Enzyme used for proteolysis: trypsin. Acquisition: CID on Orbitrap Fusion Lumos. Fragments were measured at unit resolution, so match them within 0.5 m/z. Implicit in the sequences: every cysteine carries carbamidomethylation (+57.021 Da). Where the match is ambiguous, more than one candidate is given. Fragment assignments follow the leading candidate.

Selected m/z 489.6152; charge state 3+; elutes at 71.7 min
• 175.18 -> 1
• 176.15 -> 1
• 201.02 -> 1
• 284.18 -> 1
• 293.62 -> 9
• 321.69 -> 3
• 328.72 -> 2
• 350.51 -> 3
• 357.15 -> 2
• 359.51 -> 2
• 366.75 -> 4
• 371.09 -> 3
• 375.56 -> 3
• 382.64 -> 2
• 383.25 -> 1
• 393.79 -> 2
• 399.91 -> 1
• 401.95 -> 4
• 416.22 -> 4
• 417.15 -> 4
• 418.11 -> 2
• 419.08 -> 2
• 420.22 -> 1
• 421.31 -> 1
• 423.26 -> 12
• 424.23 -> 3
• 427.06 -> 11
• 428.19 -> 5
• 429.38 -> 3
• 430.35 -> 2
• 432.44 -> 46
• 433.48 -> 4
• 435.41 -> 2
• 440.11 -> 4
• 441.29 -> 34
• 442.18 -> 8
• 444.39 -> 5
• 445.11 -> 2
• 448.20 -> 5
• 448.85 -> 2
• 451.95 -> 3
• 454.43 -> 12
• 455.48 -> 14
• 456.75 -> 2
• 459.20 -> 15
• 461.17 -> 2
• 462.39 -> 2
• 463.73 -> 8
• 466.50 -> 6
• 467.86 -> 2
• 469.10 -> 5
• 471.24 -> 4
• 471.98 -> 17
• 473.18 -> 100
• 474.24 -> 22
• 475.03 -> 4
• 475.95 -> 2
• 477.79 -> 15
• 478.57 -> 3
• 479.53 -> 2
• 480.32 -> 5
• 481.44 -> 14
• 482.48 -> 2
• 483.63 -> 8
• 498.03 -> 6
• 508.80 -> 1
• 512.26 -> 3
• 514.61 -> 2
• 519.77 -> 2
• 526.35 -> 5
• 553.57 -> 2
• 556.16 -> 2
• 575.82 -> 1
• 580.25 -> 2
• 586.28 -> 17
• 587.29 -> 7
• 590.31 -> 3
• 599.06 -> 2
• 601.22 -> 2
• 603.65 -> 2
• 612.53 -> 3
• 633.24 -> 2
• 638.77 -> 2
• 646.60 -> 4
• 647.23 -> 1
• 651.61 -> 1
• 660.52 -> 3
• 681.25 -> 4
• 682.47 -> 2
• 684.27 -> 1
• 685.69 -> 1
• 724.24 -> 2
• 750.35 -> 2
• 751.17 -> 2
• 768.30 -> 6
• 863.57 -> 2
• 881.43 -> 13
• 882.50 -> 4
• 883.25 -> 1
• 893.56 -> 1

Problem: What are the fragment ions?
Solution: y3 +QLR (416.22); y4 +G (473.18); y5 +L (586.28); y5++ (293.62); y7++ +SL (393.79); y8++ +T (444.39); b6 (681.25); b7 +S (768.30); b8 +L (881.43); b8++ (441.29); b10++ +LG (526.35); b11++ +Q (590.31); b8-H2O++ (432.44); parent-H2O+++ (483.63); y4 isotope (474.24); y5 isotope (587.29); b8 isotope (882.50)

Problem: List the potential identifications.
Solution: {"IHETVTSLLGQLR": "secure"}

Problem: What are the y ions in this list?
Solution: y3, y4, y5, y7 and y8.

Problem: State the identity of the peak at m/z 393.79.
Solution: m/z 393.79 is due to y7++, that is, the last 7 residues (SLLGQLR), charge 2+.

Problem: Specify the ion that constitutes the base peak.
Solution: The signal at m/z 473.18 is annotated y4: the last 4 residues (GQLR), charge 1+.

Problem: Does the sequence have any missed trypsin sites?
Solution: Count: 0.